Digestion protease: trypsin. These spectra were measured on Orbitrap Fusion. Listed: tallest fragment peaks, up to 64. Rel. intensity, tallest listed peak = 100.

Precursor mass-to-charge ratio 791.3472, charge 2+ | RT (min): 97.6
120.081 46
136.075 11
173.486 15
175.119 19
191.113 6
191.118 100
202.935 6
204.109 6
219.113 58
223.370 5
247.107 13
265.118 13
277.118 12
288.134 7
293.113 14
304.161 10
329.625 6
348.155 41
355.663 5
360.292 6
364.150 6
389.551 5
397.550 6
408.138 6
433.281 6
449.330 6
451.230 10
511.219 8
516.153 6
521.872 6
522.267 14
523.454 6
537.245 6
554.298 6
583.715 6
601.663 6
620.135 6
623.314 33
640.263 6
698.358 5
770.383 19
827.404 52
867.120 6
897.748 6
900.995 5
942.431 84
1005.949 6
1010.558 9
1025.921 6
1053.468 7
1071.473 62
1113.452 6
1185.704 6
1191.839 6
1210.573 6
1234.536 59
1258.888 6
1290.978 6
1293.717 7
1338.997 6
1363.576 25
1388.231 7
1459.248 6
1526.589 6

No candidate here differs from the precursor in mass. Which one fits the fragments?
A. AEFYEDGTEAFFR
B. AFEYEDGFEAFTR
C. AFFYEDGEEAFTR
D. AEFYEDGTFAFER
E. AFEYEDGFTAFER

AFEYEDGFTAFER, option E. The number of matched b and y ions is 10 for A, 12 for B, 5 for C, 12 for D and 15 for E.

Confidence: very strong
Peak labels: imm(F) (120.081), imm(Y) (136.075), y1 (175.119), a2 (191.118), b2 (219.113), internal-EY-CO (265.118), internal-FE (277.118), internal-EY (293.113), y2 (304.161), b3 (348.155), internal-YED (408.138), y3 (451.230), b4 (511.219), y4 (522.267), y5 (623.314), b5 (640.263), y6 (770.383), y7 (827.404), y8 (942.431), y9-H2O (1053.468), y9 (1071.473), b10-H2O (1113.452), y10 (1234.536), y11 (1363.576)